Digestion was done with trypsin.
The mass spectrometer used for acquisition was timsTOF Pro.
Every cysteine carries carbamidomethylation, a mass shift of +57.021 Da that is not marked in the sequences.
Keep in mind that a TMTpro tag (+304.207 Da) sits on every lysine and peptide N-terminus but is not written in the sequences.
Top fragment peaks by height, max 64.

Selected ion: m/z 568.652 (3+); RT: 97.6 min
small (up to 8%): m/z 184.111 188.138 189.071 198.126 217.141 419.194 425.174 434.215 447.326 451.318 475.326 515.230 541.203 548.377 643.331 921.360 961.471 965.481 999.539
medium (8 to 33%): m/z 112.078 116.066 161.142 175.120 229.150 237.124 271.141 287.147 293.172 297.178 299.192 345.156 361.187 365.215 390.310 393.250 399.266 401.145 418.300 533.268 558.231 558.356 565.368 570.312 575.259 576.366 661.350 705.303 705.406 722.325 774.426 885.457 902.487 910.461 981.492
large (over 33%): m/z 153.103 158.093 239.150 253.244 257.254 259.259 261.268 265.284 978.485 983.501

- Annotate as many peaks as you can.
  y1 +R (175.120) | y3 +VC (434.215) | y5 +QV (661.350) | y6 +I (774.426) | y7 +Q (902.487) | y8 +P (999.539) | b2 +GL (475.326) | b3 +T (576.366) | b4 +E (705.406) | y1-NH3 (158.093) | y7-NH3 (885.457) | b3-H2O (558.356) | a2 (447.326) | a3 (548.377)

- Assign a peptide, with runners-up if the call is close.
  GLTEPQIQVVCR
Certainty: secure
Could also be: none

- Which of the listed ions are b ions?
  b2, b3 and b4.

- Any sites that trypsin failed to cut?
  No site was missed.